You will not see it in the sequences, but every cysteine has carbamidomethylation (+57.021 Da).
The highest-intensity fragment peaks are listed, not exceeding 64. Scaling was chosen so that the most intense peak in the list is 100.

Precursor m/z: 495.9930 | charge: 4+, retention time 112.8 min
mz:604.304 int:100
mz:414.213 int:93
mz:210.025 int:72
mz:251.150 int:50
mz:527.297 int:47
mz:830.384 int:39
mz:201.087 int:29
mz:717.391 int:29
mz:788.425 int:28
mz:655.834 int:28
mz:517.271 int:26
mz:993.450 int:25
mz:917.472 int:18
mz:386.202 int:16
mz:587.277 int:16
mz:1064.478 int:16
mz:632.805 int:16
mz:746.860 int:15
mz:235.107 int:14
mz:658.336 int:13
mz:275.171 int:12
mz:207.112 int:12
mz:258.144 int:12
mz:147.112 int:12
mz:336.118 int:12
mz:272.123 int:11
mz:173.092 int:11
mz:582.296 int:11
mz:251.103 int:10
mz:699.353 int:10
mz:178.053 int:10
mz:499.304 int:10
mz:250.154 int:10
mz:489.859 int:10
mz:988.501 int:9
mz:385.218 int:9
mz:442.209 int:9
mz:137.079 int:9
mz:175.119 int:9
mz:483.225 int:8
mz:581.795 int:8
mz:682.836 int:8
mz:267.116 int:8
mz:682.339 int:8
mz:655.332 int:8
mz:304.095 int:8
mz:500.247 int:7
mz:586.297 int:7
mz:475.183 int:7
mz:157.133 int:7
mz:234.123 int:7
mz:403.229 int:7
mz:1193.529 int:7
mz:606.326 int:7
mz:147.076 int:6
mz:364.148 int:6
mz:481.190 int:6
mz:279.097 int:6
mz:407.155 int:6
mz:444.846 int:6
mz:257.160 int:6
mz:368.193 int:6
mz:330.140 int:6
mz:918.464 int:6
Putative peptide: LHYIMGDYAEALSNQQK
Reliability: 0.99
Modifications: none | Explained intensity: 70% | Bonds covered: 14 of 16 | Observed mass: 1979.943 Da
Explained peaks: 604.304 y5 | 414.213 b3 | 251.150 b2 | 527.297 b4 | 830.384 b7 | 201.087 internal AE | 717.391 y6 | 788.425 y7 | 517.271 y4 | 993.450 b8 | 917.472 y8 | 386.202 y3-NH3 | 587.277 y5-NH3 | 1064.478 b9 | 235.107 internal YA | 658.336 b5 | 275.171 y2 | 207.112 internal YA-CO | 258.144 y2-NH3 | 147.112 y1 | 336.118 internal GDY | 272.123 internal AEA | 173.092 internal AE-CO | 251.103 internal DY-CO | 499.304 a4 | 988.501 y9 | 385.218 y3-H2O | 304.095 internal MGD | 500.247 y4-NH3 | 586.297 y5-H2O | 403.229 y3 | 1193.529 b10 | 364.148 internal YAE | 279.097 internal DY | 407.155 internal GDYA | 257.160 y2-H2O | 330.140 internal SNQ

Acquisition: Organisms in this study: Homo sapiens and Mus musculus. Digestion enzyme: trypsin. What were the spectra measured on? Q Exactive.